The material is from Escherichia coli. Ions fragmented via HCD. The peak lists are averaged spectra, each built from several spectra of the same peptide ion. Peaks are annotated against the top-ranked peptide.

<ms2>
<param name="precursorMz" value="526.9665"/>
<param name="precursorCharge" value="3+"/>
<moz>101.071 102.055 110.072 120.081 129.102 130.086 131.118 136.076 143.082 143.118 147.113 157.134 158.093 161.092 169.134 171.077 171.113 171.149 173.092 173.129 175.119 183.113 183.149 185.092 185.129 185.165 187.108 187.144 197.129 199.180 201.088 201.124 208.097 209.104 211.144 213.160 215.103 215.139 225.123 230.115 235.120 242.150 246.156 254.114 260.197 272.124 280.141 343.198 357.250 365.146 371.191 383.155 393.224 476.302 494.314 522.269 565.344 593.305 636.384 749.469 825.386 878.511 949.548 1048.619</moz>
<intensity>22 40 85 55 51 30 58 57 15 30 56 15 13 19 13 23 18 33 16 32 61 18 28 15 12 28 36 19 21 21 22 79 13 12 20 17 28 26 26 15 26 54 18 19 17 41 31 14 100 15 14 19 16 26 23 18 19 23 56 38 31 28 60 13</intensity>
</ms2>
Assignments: 147.113 y1 | 260.197 y2 | 357.250 y3 | 494.314 y4 | 565.344 y5 | 636.384 y6 | 749.469 y7 | 878.511 y8 | 949.548 y9 | 1048.619 y10 | 242.150 b2 | 343.198 b3 | 129.102 y1-H2O | 130.086 y1-NH3 | 476.302 y4-H2O | 225.123 b2-NH3 | 280.141 int(AAH) | 393.224 int(LAAH) | 101.071 imm Q | 102.055 imm E | 110.072 imm H
Potential peptides: {"IQTSTVAELAAHPLK": "99%"}
Formula: C70H119N19O22
Theoretical neutral mass: 1577.8777 Da
Bond coverage: 12 of 14
Organism: Escherichia coli
Order not fixed by the main ion series: I1-Q2, S4-T5